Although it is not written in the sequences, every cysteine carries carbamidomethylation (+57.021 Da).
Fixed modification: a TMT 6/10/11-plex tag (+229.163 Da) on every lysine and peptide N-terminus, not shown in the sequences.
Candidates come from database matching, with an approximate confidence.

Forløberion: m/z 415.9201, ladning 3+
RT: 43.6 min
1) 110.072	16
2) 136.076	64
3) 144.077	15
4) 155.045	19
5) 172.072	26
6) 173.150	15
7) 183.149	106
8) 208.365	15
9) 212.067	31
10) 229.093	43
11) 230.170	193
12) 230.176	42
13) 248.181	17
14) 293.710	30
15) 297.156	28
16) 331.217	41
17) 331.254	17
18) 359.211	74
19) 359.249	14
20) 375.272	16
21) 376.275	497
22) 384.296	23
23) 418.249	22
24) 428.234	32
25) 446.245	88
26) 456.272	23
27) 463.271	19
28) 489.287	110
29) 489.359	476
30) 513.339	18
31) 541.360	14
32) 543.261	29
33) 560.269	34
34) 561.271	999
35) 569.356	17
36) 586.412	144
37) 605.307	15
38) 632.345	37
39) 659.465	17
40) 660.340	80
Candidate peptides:
* ESDVPLK [confident, 99%]
Modified residues: only the fixed ones; Chemical formula: C50[13C]8H98N10[15N]2O17; Calculated monoisotopic mass: 1244.7382 Da; Precursor mass error: +0.2 ppm; Intensity explained: 78%; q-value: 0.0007; Source protein: Myeloid-derived growth factor (MYDGF, Q969H8); Protein's organism: Homo sapiens; Order not fixed by the main ion series: none
Peak annotations: 230.170 [cleaved tag], 293.710 [y3(2+)], 331.217 [a1], 359.211 [b1], 359.249 [y1-NH3], 376.275 [y1], 418.249 [a2], 428.234 [b2-H2O], 446.245 [b2], 489.359 [y2], 543.261 [b3-H2O], 561.271 [b3], 586.412 [y3], 632.345 [a4], 660.340 [b4]

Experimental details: The sample was taken from Homo sapiens. The sample: run type: fraction series; material: cells; fraction: 3. Digestion protease: trypsin. Spectra were recorded on Q Exactive HF using HCD fragmentation.